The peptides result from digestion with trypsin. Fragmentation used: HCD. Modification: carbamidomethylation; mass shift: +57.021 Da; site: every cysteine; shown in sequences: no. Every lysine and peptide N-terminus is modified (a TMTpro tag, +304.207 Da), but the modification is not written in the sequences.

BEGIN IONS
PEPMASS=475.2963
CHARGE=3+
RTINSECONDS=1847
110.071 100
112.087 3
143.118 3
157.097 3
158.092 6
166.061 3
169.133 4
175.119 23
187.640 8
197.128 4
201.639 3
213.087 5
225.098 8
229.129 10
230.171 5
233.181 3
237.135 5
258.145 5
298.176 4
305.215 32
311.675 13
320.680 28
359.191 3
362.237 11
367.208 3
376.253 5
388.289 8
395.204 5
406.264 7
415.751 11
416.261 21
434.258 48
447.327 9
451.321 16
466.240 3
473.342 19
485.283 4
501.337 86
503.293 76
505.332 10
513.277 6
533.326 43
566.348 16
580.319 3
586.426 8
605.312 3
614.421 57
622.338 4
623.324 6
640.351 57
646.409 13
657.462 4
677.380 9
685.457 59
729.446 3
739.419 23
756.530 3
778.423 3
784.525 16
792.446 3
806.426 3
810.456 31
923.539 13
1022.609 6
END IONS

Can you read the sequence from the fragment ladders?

Charge 3+ and m/z 475.2963 put the neutral mass of the precursor at 1422.867 Da.

y ladder (C-terminus first), start = water + proton (19.018):
y1 175.119: +156.101 = R
y 416.261: +241.142 = perhaps L/I + Q (order unknown)
y 503.293: +87.032 = S
y 640.351: +137.058 = H
y 739.419: +99.068 = V
y 810.456: +71.037 = A
y 923.539: +113.083 = L/I
y 1022.609: +99.070 = V
Step from the last y ion to MH+: 401.27 = P with the terminal +304.21

b series, read from the N-terminus, starting from a proton (1.007):
b2 501.337: +500.330 = perhaps P + V, after taking off the terminal +304.21 (order unknown)
b3 614.421: +113.084 = L/I
b4 685.457: +71.036 = A
b5 784.525: +99.068 = V

These steps get as far as PVLAVHS(241.142 Da)R, leaving the gaps open. Each L may be isoleucine.

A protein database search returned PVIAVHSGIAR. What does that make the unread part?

The gap of 241.142 is GIA, calculated 241.143.
Whole peptide: calculated 1422.863 Da, measured 1422.867.

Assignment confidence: 99%
What each peak is: 110.071 imm(H); 112.087 imm(R-NH3); 158.092 y1-NH3; 175.119 y1; 225.098 int(HS); 229.129 y2-NH3; 237.135 int(VH); 258.145 int(SGI); 305.215 cleaved tag; 311.675 y6-H2O^2+; 320.680 y6^2+; 395.204 int(AVHS); 416.261 y4; 473.342 a2; 485.283 y5-H2O; 501.337 b2; 503.293 y5; 533.326 b8^2+; 586.426 a3; 614.421 b3; 622.338 y6-H2O; 623.324 y6-NH3; 640.351 y6; 657.462 a4; 685.457 b4; 739.419 y7; 756.530 a5; 784.525 b5; 792.446 y8-H2O; 810.456 y8; 923.539 y9; 1022.609 y10